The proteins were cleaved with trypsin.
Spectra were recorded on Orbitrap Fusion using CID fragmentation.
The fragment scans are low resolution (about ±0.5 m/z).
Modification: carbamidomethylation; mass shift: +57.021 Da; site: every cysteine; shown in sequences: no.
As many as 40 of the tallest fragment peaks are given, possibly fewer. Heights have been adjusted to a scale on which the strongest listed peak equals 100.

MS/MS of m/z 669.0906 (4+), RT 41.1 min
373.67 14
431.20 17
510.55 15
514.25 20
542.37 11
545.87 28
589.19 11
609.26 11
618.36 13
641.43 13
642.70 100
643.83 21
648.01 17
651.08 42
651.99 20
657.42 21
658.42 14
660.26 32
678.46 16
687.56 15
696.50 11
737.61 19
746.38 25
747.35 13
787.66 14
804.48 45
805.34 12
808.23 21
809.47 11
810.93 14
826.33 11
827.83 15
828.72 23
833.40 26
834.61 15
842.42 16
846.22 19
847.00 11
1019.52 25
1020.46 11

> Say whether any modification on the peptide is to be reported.
No.

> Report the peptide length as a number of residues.
Number of residues: 24.

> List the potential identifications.
HNYVKGEGTNTATPLAWSHAEYVK (99%)

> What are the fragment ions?
609.26 y5
746.38 y6
373.67 y6(2+)
833.40 y7
1019.52 y8
545.87 y9(2+)
651.08 y11(2+)
787.66 y14(2+)
514.25 b4
687.56 b13(2+)
827.83 b16(2+)
678.46 b13-18(2+) or y19(3+)
747.35 y6+i
1020.46 y8+i